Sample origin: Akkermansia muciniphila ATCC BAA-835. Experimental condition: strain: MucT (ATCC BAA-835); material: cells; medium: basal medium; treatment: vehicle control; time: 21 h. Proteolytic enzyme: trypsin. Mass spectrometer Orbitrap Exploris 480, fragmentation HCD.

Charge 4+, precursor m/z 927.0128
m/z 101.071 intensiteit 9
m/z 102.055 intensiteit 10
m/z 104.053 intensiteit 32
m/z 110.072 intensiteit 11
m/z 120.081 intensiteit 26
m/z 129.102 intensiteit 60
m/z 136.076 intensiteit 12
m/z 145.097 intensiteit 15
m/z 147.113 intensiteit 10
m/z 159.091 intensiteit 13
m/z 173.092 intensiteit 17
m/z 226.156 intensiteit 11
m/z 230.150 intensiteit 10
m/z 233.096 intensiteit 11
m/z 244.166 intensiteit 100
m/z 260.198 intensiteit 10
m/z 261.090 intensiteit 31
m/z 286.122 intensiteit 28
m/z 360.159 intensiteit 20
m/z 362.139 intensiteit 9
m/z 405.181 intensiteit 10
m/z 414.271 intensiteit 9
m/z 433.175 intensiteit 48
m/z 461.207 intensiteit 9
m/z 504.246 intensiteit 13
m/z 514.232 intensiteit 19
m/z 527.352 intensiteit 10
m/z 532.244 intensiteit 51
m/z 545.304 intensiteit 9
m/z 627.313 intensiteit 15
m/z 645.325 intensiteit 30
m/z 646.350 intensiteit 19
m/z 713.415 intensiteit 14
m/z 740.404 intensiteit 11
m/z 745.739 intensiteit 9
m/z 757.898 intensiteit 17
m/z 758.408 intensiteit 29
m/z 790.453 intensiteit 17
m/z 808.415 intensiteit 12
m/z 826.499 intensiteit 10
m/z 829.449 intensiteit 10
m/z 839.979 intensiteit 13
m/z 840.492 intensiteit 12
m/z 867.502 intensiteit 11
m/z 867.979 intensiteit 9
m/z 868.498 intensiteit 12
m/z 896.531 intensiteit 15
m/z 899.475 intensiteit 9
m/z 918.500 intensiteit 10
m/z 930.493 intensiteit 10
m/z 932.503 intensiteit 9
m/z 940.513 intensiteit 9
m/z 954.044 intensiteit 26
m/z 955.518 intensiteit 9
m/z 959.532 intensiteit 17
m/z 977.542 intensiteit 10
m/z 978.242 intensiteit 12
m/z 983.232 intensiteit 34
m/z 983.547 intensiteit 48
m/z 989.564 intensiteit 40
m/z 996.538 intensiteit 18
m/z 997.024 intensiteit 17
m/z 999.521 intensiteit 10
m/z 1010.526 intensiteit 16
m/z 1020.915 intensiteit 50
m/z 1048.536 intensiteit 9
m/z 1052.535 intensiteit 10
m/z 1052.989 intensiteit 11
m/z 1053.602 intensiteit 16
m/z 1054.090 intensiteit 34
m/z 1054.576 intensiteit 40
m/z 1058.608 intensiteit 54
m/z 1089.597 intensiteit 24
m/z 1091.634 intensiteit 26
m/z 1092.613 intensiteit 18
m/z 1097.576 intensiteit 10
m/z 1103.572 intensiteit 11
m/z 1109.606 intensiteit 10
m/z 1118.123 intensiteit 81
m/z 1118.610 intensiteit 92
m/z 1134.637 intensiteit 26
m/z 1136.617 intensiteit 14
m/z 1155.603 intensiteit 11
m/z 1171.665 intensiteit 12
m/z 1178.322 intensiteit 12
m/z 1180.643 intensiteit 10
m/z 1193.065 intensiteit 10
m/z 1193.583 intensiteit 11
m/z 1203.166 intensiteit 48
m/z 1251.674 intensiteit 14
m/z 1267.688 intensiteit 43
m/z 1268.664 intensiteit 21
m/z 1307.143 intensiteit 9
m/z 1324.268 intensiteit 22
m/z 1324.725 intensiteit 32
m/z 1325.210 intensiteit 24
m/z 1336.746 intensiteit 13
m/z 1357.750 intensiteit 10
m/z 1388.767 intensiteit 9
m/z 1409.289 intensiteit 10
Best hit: ATMEVILATKIEGLGAEADLVTVKAGYGRNYLIPK (firm)
Error: -0.0 ppm; Explained intensity: 64%; Taxon: Akkermansia muciniphila; Measured neutral mass: 3704.022 Da; Stretches of unproven order: A1-T2, T22-K24, G26-I33
Identified fragments: 102.055 -> immonium E | 104.053 -> immonium M | 129.102 -> y1-H2O | 136.076 -> immonium Y | 145.097 -> a2 | 147.113 -> y1 | 173.092 -> b2 | 226.156 -> y2-H2O | 230.150 -> int(TK) | 233.096 -> int(TM) | 244.166 -> y2 | 261.090 -> int(ME) | 286.122 -> b3-H2O | 360.159 -> int(MEV) | 362.139 -> int(TME) | 405.181 -> a4 | 414.271 -> int(LATK) | 433.175 -> b4 | 461.207 -> int(TMEV) | 504.246 -> a5 | 514.232 -> b5-H2O | 532.244 -> b5 | 627.313 -> b6-H2O | 645.325 -> b6 | 740.404 -> b7-H2O | 745.739 -> y21 3+ | 758.408 -> b7 | 790.453 -> y14 2+ | 829.449 -> b8 | 839.979 -> y15 2+ | 896.531 -> y16 2+ | 930.493 -> b9 | 954.044 -> y17 2+ | 959.532 -> y27 3+ | 983.232 -> y28 3+ | 989.564 -> y18 2+ | 1020.915 -> y29 3+ | 1054.090 -> y19 2+ | 1054.576 -> b21-H2O 2+ | 1058.608 -> b10 | 1089.597 -> y20 2+ | 1091.634 -> y31 3+ | 1109.606 -> y21-NH3 2+ | 1118.123 -> y21 2+ | 1134.637 -> y32 3+ | 1171.665 -> b11 | 1178.322 -> y33 3+ | 1180.643 -> y10 | 1203.166 -> y23 2+ | 1251.674 -> y11 | 1267.688 -> y24 2+ | 1357.750 -> b13